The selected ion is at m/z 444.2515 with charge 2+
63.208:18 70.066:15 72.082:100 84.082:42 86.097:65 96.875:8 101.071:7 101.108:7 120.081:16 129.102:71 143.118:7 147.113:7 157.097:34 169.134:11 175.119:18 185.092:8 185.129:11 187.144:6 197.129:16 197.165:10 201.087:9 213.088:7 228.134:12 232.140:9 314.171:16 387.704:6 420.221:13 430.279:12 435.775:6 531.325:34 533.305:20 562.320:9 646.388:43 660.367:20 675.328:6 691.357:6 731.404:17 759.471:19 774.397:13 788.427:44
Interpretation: VGAETALAR 0.99
Theoretical neutral mass: 886.4872 Da
Matched intensity: 56%
Backbone bonds with an ion: 6 of 8
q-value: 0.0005
Neutral mass: 886.488 Da
Residues whose order the peaks leave open: A6-A8
Peak assignments:
  72.082 imm(V)
  129.102 a2
  86.097 imm(L/I)
  788.427 y8
  157.097 b2
  531.325 y5
  660.367 y6
  175.119 y1
  731.404 y7
  430.279 y4
  228.134 b3
  185.129 internal AL
  201.087 internal AE
Likely interfering peptide: KLILSASR [z=2] - y4 420.221, y5 533.305, y6 646.388, y7 759.471

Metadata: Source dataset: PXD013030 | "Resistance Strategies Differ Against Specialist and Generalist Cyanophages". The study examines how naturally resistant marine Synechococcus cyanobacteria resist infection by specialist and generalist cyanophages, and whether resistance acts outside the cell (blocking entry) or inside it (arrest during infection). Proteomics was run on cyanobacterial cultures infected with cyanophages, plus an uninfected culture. The digest was prepared with trypsin. Recorded with HCD fragmentation (instrument: Q Exactive).